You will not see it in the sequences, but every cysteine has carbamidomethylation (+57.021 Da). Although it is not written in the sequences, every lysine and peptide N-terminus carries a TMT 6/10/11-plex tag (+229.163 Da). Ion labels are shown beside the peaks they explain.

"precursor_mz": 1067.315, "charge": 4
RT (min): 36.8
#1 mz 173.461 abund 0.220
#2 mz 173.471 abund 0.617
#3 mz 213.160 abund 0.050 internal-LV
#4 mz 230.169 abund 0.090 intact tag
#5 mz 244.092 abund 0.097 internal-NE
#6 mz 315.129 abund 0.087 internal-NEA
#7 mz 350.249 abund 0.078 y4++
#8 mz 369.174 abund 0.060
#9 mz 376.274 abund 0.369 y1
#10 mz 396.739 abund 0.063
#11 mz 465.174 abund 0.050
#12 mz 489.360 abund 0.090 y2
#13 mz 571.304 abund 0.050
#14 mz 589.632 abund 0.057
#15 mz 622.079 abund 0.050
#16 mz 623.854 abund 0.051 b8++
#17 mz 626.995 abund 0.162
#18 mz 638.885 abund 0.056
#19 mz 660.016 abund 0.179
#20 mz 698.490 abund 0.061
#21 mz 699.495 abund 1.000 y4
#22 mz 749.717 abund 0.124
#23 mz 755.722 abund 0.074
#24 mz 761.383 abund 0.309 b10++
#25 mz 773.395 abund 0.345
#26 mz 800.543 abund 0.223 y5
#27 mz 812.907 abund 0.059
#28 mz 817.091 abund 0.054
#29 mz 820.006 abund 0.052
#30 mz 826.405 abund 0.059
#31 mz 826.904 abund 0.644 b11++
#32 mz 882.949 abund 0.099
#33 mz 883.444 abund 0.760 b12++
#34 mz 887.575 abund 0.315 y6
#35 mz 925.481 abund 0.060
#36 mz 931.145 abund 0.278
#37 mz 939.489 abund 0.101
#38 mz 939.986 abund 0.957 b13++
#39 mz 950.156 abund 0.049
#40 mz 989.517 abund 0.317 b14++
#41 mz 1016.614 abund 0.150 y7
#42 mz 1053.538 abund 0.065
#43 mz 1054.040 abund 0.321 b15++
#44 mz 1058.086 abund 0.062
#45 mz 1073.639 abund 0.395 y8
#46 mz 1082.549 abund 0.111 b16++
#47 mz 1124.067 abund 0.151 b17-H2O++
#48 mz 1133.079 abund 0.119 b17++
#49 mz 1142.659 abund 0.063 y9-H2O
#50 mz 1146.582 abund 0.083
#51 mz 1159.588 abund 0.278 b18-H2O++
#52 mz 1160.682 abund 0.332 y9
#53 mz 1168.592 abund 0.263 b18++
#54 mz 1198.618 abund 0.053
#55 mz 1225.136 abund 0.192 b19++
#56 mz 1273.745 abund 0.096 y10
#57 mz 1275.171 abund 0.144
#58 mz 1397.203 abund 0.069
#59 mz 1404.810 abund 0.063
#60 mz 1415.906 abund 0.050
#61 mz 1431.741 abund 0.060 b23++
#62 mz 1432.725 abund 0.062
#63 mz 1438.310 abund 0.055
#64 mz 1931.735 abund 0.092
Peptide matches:
#1 TKEDSGVACDMILVEGTAIVNEAMLSGESTPLLK 99%
PTMs: only the fixed ones
Molecular formula: C175[13C]12H316N41[15N]3O61S3
Matched intensity: 68%
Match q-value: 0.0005
Protein match: Cation-transporting ATPase-like protein (CTHT_0032200, G0S4Z4)
Species: Chaetomium thermophilum

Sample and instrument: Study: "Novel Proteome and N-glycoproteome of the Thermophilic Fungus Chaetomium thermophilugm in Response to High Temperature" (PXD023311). The sample analysed here came from Thermochaetoides thermophila. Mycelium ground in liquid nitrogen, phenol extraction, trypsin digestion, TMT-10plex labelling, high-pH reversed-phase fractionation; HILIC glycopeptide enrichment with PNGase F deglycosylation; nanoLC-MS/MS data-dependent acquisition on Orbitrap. Sample details: strain: CGMCC 3.17990; material: mycelium; medium: CCM medium; time: 3 days growth; temperature: 30, 50 and 55 °C mixed in one TMT set; fraction: 2. The proteins had been digested by trypsin. Note that the data were acquired on Q Exactive Plus with HCD fragmentation.